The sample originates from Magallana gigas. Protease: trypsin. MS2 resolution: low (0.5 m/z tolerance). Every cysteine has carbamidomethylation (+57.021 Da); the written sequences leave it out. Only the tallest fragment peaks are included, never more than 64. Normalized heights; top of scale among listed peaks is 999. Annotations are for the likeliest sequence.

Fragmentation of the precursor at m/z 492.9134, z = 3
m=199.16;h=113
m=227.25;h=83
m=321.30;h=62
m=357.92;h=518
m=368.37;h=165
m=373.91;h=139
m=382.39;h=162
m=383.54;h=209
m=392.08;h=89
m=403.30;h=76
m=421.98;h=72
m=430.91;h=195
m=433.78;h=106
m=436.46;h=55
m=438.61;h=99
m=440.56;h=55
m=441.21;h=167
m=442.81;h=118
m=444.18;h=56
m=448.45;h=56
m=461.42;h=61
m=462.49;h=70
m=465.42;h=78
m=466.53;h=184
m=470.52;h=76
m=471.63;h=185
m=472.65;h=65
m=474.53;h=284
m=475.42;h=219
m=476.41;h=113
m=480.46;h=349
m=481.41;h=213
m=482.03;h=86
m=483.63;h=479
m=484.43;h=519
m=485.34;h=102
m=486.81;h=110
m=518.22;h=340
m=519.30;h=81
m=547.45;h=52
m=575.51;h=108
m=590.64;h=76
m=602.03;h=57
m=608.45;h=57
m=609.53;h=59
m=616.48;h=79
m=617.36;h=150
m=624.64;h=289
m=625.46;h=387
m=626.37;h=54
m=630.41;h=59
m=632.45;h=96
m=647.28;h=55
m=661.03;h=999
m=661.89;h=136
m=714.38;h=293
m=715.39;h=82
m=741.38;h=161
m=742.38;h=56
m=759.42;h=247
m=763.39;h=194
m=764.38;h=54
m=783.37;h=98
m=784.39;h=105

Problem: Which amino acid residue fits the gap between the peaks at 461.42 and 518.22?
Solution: The gap amounts to 56.80; the matching residue is glycine (G) at residue mass 57.02.

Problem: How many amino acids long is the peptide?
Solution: Number of residues: 14.

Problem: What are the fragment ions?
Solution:
461.42	y4
518.22	y5 +G
617.36	y6 +V
714.38	y7 +P
357.92	y7^2
575.51	y10^2 +CKF
632.45	y11^2 +N
661.03	y12^2 +G
441.21	y12^3
616.48	b6
763.39	b7 +F
382.39	b7^2
430.91	b8^2 +P
480.46	b9^2 +V
602.03	b12^2 +GDA
444.18	y4-17
519.30	y5+i
715.39	y7+i
764.38	b7+i

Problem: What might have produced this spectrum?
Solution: {"GVGNCKFPVGDAQK": 0.99}

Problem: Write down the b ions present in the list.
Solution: b6, b7, b8, b9 and b12.

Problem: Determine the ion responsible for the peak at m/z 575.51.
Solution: The peak at m/z 575.51 is assigned to y10^2, which represents the last 10 residues (CKFPVGDAQK), charge 2+.

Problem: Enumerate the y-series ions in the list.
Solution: y4, y5, y6, y7, y10, y11 and y12.

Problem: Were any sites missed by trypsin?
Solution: Number missed: 1, directly after K6.